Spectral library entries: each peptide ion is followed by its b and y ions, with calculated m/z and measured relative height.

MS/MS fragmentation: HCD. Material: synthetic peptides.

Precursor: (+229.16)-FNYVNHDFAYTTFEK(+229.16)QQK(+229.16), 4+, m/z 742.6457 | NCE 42
376.276	629	y1
377.239	260	b1
491.282	969	b2
495.329	170	y4++
502.761	120	b6++
504.334	200	y2
559.850	60	y5++
560.275	989	b7++
632.393	200	y3
633.385	180	y6++
654.345	999	b3
655.356	290	y12+++
669.327	80	b9++
683.908	140	y7++
734.432	170	y8++
753.413	579	b4
815.964	100	y9++
851.482	100	y10++
867.456	699	b5
925.017	70	y11++
989.651	50	y4
1118.693	30	y5
1265.762	30	y6

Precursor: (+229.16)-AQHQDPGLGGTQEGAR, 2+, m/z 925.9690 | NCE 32
175.119	50	y1
301.207	70	b1
303.178	90	y3
429.266	140	b2
432.220	20	y4
566.325	80	b3
694.383	90	b4
711.840	20	y14++
718.348	20	y7
774.884	10	b13++
775.369	40	y8
809.410	739	b5
838.913	30	b15++
1042.528	999	y11
1076.569	20	b8
1157.555	60	y12
1285.613	50	y13
1422.672	50	y14
1548.760	20	b13
1550.731	20	y15
1676.819	20	b15

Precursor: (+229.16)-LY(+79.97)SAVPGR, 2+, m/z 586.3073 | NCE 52
175.119	999	y1
232.140	130	y2
329.193	969	y3
343.254	500	b1
428.262	110	y4
499.299	50	y5
586.284	300	b2
673.316	410	b3
744.353	150	b4
829.360	20	y7

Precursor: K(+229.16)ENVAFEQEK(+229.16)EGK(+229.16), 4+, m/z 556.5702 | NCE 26
301.179	52	b3++
350.713	310	b4++
376.276	52	y1
386.232	172	b5++
392.904	34	y6+++
433.297	155	y2
435.919	34	y7+++
459.766	86	b6++
460.302	207	y4++
484.941	103	y8+++
487.308	172	b2
508.621	103	y9+++
524.287	69	b7++
524.824	276	y5++
562.340	121	y3
588.853	396	y6++
601.351	534	b3
653.374	534	y7++
700.419	121	b4
726.909	999	y8++
762.427	620	y9++
771.456	172	b5
811.961	34	y10++

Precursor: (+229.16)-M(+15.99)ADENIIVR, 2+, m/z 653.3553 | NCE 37
175.119	999	y1
274.187	100	y2
377.206	70	b1
387.271	90	y3
448.243	20	b2
500.355	50	y4
563.270	100	b3
614.398	260	y5
692.312	40	b4
743.441	649	y6
806.355	320	b5
858.468	190	y7
919.439	170	b6
929.505	500	y8
1032.523	40	b7

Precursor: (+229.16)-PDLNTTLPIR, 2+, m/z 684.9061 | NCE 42
175.119	999	y1
288.203	40	y2
385.256	400	y3
442.250	839	b2
498.340	150	y4
555.334	240	b3
599.388	100	y5
669.377	250	b4
700.435	90	y6
770.425	220	b5
814.478	130	y7
871.472	270	b6
927.562	529	y8
984.556	140	b7
1042.589	60	y9
1194.693	110	b9

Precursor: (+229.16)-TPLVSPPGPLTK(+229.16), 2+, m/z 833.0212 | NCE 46
331.218	999	b1
376.276	480	y1
421.271	40	y6++
428.271	60	b2
469.797	50	y7++
477.323	529	y2
541.355	589	b3
590.407	100	y3
640.423	210	b4
687.460	310	y4
727.455	80	b5
744.482	330	y5
841.534	400	y6
938.587	200	y7
1025.619	20	y8

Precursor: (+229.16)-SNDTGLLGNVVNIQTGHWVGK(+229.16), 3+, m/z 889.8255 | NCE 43
317.202	110	b1
376.276	240	y1
428.256	20	y5++
431.245	100	b2
433.297	999	y2
507.290	10	y7++
532.366	769	y3
546.272	559	b3
627.861	30	y9++
647.320	170	b4
704.341	749	b5
718.445	490	y4
817.425	989	b6
855.504	80	y5
912.525	90	y6
930.509	300	b7
987.531	210	b8
1013.573	60	y7
1101.574	390	b9
1141.632	30	y8
1200.642	90	b10
1299.711	40	b11
1368.759	20	y10
1413.754	30	b12

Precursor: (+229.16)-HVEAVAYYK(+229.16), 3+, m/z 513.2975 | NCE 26
233.652	10	b2++
270.173	70	y2++
298.174	210	b3++
333.692	999	b4++
351.705	120	y3++
367.229	60	b1
376.276	509	y1
383.226	599	b5++
387.223	20	y4++
418.745	490	b6++
466.298	40	b2
500.277	20	b7++
539.339	979	y2
595.340	110	b3
666.377	470	b4
702.402	669	y3
765.446	270	b5
773.440	440	y4
836.483	410	b6
872.508	30	y5
943.545	20	y6
999.546	70	b7

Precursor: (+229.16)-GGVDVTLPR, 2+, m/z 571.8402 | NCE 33
175.119	220	y1
272.172	230	y2
287.192	60	b1
344.213	40	b2
385.256	50	y3
443.282	60	b3
486.303	60	y4
558.308	999	b4
585.372	859	y5
657.377	120	b5
700.399	30	y6
758.425	240	b6
799.467	10	y7
856.489	30	y8
871.509	180	b7

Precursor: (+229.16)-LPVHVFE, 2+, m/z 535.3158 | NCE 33
148.060	10	y1
295.129	80	y2
338.721	999	b4++
343.254	50	b1
388.255	260	b5++
394.197	10	y3
461.789	40	b6++
531.256	20	y4
539.375	410	b3
676.434	140	b4
775.503	30	b5